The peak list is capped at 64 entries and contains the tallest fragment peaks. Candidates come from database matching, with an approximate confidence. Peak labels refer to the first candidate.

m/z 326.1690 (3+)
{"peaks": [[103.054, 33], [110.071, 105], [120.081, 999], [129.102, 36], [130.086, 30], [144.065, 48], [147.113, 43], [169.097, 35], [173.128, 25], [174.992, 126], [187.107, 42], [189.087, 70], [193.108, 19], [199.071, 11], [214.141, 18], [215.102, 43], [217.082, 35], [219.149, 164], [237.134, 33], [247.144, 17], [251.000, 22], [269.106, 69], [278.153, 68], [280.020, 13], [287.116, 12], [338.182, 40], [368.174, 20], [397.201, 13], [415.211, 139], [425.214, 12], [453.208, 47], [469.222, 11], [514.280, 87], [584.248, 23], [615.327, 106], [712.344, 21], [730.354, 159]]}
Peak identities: 147.11 is y_1 +K, 278.15 is y_2 +M, 415.21 is y_3 +H, 514.28 is y_4 +V, 615.33 is y_5 +T, 730.35 is y_6 +D, 247.14 is b_2 +FV, 129.10 is y_1-H2O, 130.09 is y_1-NH3, 397.20 is y_3-H2O, 712.34 is y_6-H2O, 219.15 is a_2, 187.11 is VD-CO internal, 189.09 is DT-CO internal, 199.07 is DT-H2O internal, 215.10 is VD internal, 217.08 is DT internal, 237.13 is VH internal, 269.11 is HM internal, 338.18 is TVH internal, 368.17 is VHM internal, 453.21 is DTVH internal, 469.22 is TVHM internal, 110.07 is imm H, 120.08 is imm F
Sequence: FVDTVHMK
Certainty: 99%
Precursor mass error: +0.4 ppm; Intensity explained: 86%; Bond coverage: 6 of 7; Observed mass: 975.485 Da; Order not shown by the fragments: F1-V2

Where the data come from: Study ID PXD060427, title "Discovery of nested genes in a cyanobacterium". The specimen is from Synechocystis sp. PCC 6803. Conditions of this sample: strain: PCC 6803 wild type; material: cells; genotype: wild type carrying rhamnose-inducible FLAG-tagged protein plasmid; medium: CD medium, high-density cultivation; time: 24 h after rhamnose induction; extract: anti-FLAG co-immunoprecipitation eluate. The proteins were cleaved with trypsin. The instrument used was Q Exactive HF. Fragment peaks have been charge-reduced to 1+ wherever their charge could be determined.